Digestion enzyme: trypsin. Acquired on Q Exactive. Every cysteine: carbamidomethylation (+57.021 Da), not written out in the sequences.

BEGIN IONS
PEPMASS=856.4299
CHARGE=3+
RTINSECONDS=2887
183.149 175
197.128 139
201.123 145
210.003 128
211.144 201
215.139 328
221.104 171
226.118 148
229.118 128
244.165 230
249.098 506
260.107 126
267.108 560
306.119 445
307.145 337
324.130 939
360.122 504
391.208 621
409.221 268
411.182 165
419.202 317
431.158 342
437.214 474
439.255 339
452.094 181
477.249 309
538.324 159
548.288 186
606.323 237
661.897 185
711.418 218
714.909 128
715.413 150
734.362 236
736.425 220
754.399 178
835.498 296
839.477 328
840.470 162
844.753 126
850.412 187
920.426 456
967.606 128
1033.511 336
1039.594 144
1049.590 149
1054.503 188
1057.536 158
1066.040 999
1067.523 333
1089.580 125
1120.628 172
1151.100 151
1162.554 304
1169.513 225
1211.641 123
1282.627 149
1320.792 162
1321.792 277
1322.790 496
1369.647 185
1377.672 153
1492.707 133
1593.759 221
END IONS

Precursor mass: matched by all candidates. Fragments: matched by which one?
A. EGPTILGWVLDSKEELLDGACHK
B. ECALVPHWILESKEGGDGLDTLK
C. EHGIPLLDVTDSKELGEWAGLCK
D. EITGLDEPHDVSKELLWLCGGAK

Select C (EHGIPLLDVTDSKELGEWAGLCK). The matched b and y ions number 0 for A, 0 for B, 15 for C and 0 for D.

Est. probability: 99%
Assignments:
internal IP-CO: 183.149
internal VT: 201.123
internal IP: 211.144
internal LD: 229.118
b2-H2O: 249.098
b2: 267.108
b3-H2O: 306.119
y2: 307.145
b3: 324.130
a4: 409.221
b4-H2O: 419.202
b4: 437.214
internal PLLD: 439.255
y4: 477.249
internal PLLDV: 538.324
y5: 548.288
y6: 734.362
y8: 920.426
y9: 1033.511
y19++: 1066.040
y21++: 1151.100
y10: 1162.554
y12: 1377.672
y13: 1492.707
y14: 1593.759